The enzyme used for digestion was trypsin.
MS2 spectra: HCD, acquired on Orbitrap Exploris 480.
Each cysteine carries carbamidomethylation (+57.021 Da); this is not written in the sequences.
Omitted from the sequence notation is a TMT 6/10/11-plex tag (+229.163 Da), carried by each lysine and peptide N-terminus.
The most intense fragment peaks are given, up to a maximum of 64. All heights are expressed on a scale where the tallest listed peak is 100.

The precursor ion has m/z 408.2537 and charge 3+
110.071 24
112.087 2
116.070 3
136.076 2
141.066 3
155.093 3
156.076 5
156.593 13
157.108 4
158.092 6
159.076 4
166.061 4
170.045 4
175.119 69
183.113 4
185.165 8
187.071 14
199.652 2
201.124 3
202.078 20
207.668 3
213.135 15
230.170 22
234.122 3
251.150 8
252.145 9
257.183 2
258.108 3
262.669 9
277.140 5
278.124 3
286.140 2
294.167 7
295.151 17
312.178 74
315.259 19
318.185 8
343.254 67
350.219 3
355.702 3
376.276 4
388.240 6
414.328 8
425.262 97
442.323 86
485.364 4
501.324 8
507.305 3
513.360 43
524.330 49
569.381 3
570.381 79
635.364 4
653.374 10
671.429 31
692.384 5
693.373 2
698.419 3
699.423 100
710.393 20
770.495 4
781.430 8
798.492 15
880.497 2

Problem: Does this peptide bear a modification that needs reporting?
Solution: Nope.

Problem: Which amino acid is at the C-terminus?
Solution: The residue is arginine (R).

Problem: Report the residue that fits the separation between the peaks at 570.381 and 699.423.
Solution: The gap amounts to 129.042; the matching residue is glutamate (E) at residue mass 129.043.

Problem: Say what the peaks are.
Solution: y1 175.119; y2 312.178; y2^2+ 156.593; y3 425.262; y3^2+ 213.135; y4 524.330; y4^2+ 262.669; y5 653.374; y6 710.393; y6^2+ 355.702; y7 781.430; y8 880.497; b1 343.254; b2 442.323; b3 513.360; b4 570.381; b5 699.423; b6 798.492; y1-H2O 157.108; y1-NH3 158.092; y2-H2O 294.167; y2-NH3 295.151; y4-NH3 507.305; y5-H2O 635.364; y5-H2O^2+ 318.185; y6-H2O 692.384; y6-NH3 693.373; a1 315.259; a2 414.328; a3 485.364; a5 671.429; a6 770.495; internal GE-CO 159.076; internal GE 187.071; internal IH 251.150; internal AGE 258.108; internal GEV 286.140; internal VIH 350.219; immonium H 110.071; immonium R-NH3 112.087; tag ion 230.170

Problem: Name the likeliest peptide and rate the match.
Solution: IVAGEVIHR
How sure: confident

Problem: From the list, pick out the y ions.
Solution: y1, y2, y3, y4, y5, y6, y7 and y8.

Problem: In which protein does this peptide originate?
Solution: Serine hydrolase (EG352_18905, A0AAD1DXR4, Chryseobacterium indologenes), residues 180 to 188; number of other genes with the same peptide: 5.